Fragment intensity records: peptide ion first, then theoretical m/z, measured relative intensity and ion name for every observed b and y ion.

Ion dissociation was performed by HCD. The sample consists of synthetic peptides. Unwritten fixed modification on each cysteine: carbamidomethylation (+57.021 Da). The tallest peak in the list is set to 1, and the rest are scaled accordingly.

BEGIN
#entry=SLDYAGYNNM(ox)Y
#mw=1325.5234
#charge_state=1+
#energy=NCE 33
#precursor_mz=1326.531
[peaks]
201.123 = 0.27 "b2"
316.150 = 1.00 "b3"
329.117 = 0.75 "y2"
443.159 = 0.38 "y3"
479.214 = 0.14 "b4"
550.251 = 0.13 "b5"
557.202 = 0.19 "y4"
607.272 = 0.25 "b6"
720.266 = 0.04 "y5"
770.336 = 0.11 "b7"
777.287 = 0.06 "y6"
848.324 = 0.08 "y7"
884.378 = 0.09 "b8"
998.421 = 0.04 "b9"
END

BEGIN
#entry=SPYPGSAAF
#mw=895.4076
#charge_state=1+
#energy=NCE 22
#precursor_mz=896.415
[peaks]
185.092 = 0.01 "b2"
348.155 = 0.02 "b3"
445.208 = 0.02 "b4"
502.230 = 0.03 "b5"
549.267 = 1.00 "y6"
589.262 = 0.06 "b6"
660.299 = 0.20 "b7"
712.330 = 0.25 "y7"
731.336 = 0.28 "b8"
809.383 = 0.02 "y8"
END

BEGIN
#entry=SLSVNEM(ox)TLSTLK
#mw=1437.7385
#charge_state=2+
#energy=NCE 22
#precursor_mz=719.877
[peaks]
147.113 = 0.15 "y1"
201.123 = 0.49 "b2"
260.197 = 0.10 "y2"
288.155 = 0.31 "b3"
361.245 = 0.18 "y3"
387.224 = 0.11 "b4"
448.277 = 0.46 "y4"
501.267 = 0.07 "b5"
526.768 = 0.25 "y9^2"
561.361 = 0.08 "y5"
576.302 = 0.18 "y10^2"
619.818 = 1.00 "y11^2"
630.309 = 0.04 "b6"
662.408 = 0.13 "y6"
676.361 = 0.05 "y12^2"
777.345 = 0.02 "b7"
809.444 = 0.23 "y7"
878.392 = 0.02 "b8"
938.486 = 0.24 "y8"
991.477 = 0.05 "b9"
1052.529 = 0.81 "y9"
1078.509 = 0.02 "b10"
1151.598 = 0.19 "y10"
1179.556 = 0.01 "b11"
1238.630 = 0.41 "y11"
1292.640 = 0.01 "b12"
END

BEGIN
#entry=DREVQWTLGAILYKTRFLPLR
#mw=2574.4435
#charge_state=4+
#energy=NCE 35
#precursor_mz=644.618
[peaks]
175.119 = 0.12 "y1"
272.135 = 0.01 "b2"
288.203 = 0.01 "y2"
314.656 = 0.03 "b5^2"
385.256 = 0.02 "y3"
401.178 = 0.02 "b3"
407.696 = 0.03 "b6^2"
436.271 = 0.01 "y10^3"
451.782 = 0.01 "y7^2"
458.220 = 0.06 "b7^2"
473.966 = 0.03 "y11^3"
497.645 = 0.01 "y12^3"
500.246 = 0.08 "b4"
514.762 = 0.01 "b8^2"
515.830 = 0.03 "y8^2"
516.652 = 0.06 "y13^3"
543.272 = 0.03 "b9^2"
554.347 = 0.05 "y14^3"
578.791 = 0.01 "b10^2"
588.029 = 0.01 "y15^3"
597.361 = 0.15 "y9^2"
628.305 = 0.31 "b5"
650.056 = 0.01 "y16^3"
653.903 = 0.25 "y10^2"
710.445 = 0.17 "y11^2"
745.964 = 0.16 "y12^2"
774.475 = 1.00 "y13^2"
814.384 = 0.10 "b6"
831.017 = 0.45 "y14^2"
881.541 = 0.14 "y15^2"
915.432 = 0.10 "b7"
974.580 = 0.04 "y16^2"
1028.516 = 0.01 "b8"
1085.537 = 0.01 "b9"
1156.575 = 0.01 "b10"
END

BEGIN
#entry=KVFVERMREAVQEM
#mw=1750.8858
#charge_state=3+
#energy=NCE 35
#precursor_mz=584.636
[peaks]
150.058 = 0.41 "y1"
228.171 = 0.05 "b2"
279.101 = 0.03 "y2"
375.239 = 0.01 "b3"
407.159 = 0.01 "y3"
523.800 = 0.02 "b8^2"
575.279 = 0.07 "y9^2"
588.321 = 0.04 "b9^2"
623.840 = 0.16 "b10^2"
639.800 = 0.02 "y10^2"
673.374 = 0.25 "b11^2"
689.334 = 0.13 "y11^2"
737.403 = 0.36 "b12^2"
762.869 = 1.00 "y12^2"
801.925 = 0.24 "b13^2"
812.403 = 0.80 "y13^2"
993.449 = 0.01 "y8"
END

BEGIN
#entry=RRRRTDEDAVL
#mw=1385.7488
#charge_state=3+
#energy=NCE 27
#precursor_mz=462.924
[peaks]
132.102 = 0.41 "y1"
231.170 = 0.11 "y2"
421.247 = 0.23 "b6^2"
543.282 = 0.21 "b8^2"
578.800 = 0.85 "b9^2"
628.334 = 1.00 "b10^2"
END